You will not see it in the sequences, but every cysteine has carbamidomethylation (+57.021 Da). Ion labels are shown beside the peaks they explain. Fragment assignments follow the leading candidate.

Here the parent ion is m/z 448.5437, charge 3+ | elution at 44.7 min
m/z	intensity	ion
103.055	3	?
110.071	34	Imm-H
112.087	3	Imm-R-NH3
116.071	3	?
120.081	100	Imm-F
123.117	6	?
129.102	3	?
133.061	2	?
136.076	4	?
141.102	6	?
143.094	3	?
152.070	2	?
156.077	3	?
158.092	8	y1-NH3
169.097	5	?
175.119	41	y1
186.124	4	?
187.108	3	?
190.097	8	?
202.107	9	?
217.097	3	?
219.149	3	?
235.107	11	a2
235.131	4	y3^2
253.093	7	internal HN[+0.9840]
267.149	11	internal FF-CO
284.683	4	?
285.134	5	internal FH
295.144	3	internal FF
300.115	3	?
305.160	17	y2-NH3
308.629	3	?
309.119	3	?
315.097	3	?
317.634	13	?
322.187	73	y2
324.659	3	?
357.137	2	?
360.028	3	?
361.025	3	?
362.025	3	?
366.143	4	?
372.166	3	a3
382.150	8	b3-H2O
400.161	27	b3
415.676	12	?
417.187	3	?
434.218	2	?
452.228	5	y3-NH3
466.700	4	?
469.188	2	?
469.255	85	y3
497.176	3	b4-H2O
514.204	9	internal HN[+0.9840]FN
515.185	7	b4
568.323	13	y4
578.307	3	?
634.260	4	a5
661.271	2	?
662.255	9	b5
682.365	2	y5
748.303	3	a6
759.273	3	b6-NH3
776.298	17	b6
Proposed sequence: DFHN[+0.9840]FNVFFR - 90%
Modified residues: deamidation on N4 | Chemical formula: C65H82N16O16 | Calculated mass: 1342.6095 Da | Intensity explained: 78% | Backbone bonds with an ion: 7 of 9 | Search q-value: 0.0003 | Protein match: CobW/HypB/UreG nucleotide-binding domain-containing protein (COPRO5265_1089, B5Y9F3) | Protein positions: 14-23 | Species: Coprothermobacter proteolyticus | Observed mass: 1342.609 Da

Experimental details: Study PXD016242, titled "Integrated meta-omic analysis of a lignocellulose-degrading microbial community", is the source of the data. Recorded for this sample: organism: SEM1b microbial consortium (Ruminiclostridium thermocellum, Coprothermobacter proteolyticus, Methanothermobacter thermautotrophicus and others); material: cells from culture; medium: spruce cellulose medium; time: 18 h. Cleavage enzyme: trypsin. The instrument in this experiment was Q Exactive; ions were fragmented by HCD.